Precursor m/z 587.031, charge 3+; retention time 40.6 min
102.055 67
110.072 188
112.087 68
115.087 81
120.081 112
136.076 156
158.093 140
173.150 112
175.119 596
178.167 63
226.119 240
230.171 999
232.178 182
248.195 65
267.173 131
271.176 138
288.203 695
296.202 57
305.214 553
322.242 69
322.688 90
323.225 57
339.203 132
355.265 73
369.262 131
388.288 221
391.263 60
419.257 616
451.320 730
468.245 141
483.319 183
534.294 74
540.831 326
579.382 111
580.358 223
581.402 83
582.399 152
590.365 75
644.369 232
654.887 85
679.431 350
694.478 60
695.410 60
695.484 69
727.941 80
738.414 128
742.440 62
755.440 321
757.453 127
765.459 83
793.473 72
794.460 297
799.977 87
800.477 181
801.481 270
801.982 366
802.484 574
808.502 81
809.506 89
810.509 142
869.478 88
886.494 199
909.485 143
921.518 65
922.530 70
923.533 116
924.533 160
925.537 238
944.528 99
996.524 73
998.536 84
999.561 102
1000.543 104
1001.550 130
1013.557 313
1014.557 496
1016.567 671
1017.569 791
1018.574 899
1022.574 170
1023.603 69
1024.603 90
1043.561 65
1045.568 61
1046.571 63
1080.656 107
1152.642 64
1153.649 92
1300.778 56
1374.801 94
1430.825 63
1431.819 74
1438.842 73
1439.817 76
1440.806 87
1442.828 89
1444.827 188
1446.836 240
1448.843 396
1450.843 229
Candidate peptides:
  (+304.21)-K(+304.21)IDDVEK(+304.21) | 0.90
Formula: C60[13C]21H138N12[15N]6O23 | Share of listed intensity explained: 18% | Bond coverage: 6 of 6 | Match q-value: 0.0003 | Source protein: Obg-like ATPase 1 (YchF1, Q9SA73) | Precursor neutral mass: 1758.071 Da
Fragment matches: Imm-E at 102.055; intact tag at 305.214; b1++ at 369.262; y1 at 451.320; b3++ at 483.319; b4++ at 540.831; y2 at 580.358; b5++ at 590.365; b6++ at 654.887; y3 at 679.431; y4 at 794.460; y5 at 909.485; y6 at 1022.574; b4 at 1080.656

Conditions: The sample material stems from Arabidopsis thaliana. Sample conditions: material: seedlings; medium: MS solid medium. The protein sample was treated with trypsin for digestion. Instrument and fragmentation method: Q Exactive HF, HCD.